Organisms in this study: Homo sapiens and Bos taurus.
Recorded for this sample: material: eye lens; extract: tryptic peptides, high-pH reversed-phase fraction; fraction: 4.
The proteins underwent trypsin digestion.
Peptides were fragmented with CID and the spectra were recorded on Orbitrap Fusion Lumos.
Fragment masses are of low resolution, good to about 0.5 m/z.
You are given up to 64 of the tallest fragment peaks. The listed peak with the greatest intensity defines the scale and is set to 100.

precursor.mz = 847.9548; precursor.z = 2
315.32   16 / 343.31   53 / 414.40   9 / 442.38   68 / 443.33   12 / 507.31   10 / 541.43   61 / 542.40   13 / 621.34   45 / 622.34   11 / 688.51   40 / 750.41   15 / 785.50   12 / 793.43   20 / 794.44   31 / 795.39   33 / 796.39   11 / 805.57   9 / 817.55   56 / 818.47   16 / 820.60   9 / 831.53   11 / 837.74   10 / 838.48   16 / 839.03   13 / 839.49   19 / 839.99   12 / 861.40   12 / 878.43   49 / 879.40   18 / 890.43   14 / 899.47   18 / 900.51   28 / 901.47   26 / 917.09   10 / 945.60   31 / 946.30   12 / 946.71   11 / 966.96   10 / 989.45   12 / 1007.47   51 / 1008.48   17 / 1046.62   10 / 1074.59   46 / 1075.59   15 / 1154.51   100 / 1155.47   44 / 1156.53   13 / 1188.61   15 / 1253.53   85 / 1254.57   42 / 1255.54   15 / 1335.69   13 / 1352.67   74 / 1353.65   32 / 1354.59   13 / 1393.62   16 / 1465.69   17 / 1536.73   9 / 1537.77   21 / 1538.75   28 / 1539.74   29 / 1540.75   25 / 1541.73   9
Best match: [+229.1629]-LVVFEQENFQGR
Estimated confidence: 0.99
Mass error: -2.4 ppm
Backbone bonds with an ion: 8 of 11
Organism: Bos taurus
Residues the ladder does not order: F9-R12
Peaks accounted for:
y4: 507.31
y5 +N: 621.34
y6 +E: 750.41
y7 +Q: 878.43
y8 +E: 1007.47
y9 +F: 1154.51
y10 +V: 1253.53
y11 +V: 1352.67
b1 +[+229.1629]-L: 343.31
b2 +V: 442.38
b3 +V: 541.43
b4 +F: 688.51
b5 +E: 817.55
b6 +Q: 945.60
b7 +E: 1074.59
b8 +N: 1188.61
y7-NH3: 861.40
y8-H2O: 989.45
a1: 315.32
a2: 414.40
a7: 1046.62
b9 or y11-NH3: 1335.69
prec-H2O++: 839.03
b2 iso1: 443.33
b3 iso1: 542.40
y5 iso1: 622.34
b5 iso1: 818.47
y7 iso1: 879.40
y8 iso1: 1008.48
b7 iso1: 1075.59
y9 iso1: 1155.47
y10 iso1: 1254.57
y11 iso1: 1353.65